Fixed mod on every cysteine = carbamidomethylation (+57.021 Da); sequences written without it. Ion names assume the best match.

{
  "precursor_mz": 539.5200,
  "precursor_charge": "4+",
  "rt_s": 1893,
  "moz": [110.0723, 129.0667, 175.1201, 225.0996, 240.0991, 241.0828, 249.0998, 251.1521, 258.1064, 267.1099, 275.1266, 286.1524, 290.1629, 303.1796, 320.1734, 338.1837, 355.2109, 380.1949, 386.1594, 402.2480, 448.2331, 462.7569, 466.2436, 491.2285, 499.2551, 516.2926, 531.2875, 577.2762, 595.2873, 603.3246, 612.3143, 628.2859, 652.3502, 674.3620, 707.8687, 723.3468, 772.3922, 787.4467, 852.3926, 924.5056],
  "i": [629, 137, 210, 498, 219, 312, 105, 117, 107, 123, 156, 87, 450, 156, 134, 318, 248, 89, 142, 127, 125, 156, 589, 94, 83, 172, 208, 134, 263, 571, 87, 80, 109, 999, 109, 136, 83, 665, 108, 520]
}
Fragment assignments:
y1 175.12
y2 303.18
y3 402.25
y4 516.29
y5 603.32
y6 674.36
y7 787.45
y8 924.51
y8^2 462.76
y9^2 531.29
y11^2 652.35
b2 225.10
b3 338.18
b4 466.24
b5 595.29
b6 723.35
b7 852.39
y2-NH3 286.15
y12-H2O^2 707.87
y13-NH3^2 772.39
b3-H2O 320.17
b4-H2O 448.23
b5-H2O 577.28
int. EH-H2O 249.10
int. HL 251.15
int. EH 267.11
int. HH 275.13
int. IEH 380.19
int. LQEQ 499.26
Imm-H 110.07
Best match: HSLQEQEIEHHLASNVQR - 90%
Elemental formula: C90H143N31O31
Explained intensity: 81%
Cleavages seen: 15 of 17
Protein: Coiled-coil domain-containing protein 50 (CCDC50, Q8IVM0)
Protein positions: 31-48
Precursor neutral mass: 2154.051 Da
Residues the ladder does not order: H1-S2, I8-E9

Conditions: The sample is from Homo sapiens. Which fragmentation method? HCD.